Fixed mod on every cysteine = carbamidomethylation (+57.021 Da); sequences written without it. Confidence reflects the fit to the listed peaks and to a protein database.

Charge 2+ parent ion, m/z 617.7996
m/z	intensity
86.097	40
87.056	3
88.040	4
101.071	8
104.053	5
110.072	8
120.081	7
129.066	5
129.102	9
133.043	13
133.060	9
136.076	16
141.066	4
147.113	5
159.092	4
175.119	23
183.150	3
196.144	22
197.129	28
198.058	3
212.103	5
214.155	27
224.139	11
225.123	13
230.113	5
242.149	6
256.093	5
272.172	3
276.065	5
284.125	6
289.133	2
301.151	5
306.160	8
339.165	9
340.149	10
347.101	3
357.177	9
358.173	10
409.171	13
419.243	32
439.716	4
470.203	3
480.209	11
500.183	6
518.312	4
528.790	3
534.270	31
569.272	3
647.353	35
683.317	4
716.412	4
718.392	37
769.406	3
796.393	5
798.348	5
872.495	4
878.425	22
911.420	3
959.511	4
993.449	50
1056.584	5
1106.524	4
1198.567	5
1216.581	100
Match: QLDCALDLMR - 0.99
Chemical formula: C50H87N15O17S2
Calculated monoisotopic mass: 1233.5846 Da
Precursor mass error: +0.1 ppm
Intensity explained: 56%
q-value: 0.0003
Precursor neutral mass: 1233.585 Da
Residues whose order the peaks leave open: none
Fragment assignments: {"y(1)": 175.119, "y(2)": 306.160, "y(3)": 419.243, "y(4)": 534.270, "y(5)": 647.353, "y(6)": 718.392, "y(7)": 878.425, "y(7)++": 439.716, "y(8)": 993.449, "y(9)": 1106.524, "b(2)": 242.149, "b(3)": 357.177, "y(2)-NH3": 289.133, "b(2)-H2O": 224.139, "b(2)-NH3": 225.123, "b(3)-H2O": 339.165, "b(3)-NH3": 340.149, "b(4)-NH3": 500.183, "b(6)-H2O": 683.317, "b(7)-H2O": 798.348, "b(8)-H2O": 911.420, "a(1)": 101.071, "a(2)": 214.155, "DC internal": 276.065, "DCA internal": 347.101, "L/I immonium": 86.097, "D immonium": 88.040, "M immonium": 104.053, "C(cam) immonium": 133.043}

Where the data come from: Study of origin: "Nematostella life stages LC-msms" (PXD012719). The analysed material came from Nematostella vectensis. Digestion protease: trypsin. Acquired on Q Exactive. Where isotope peaks gave a fragment's charge, it was converted to its singly charged m/z.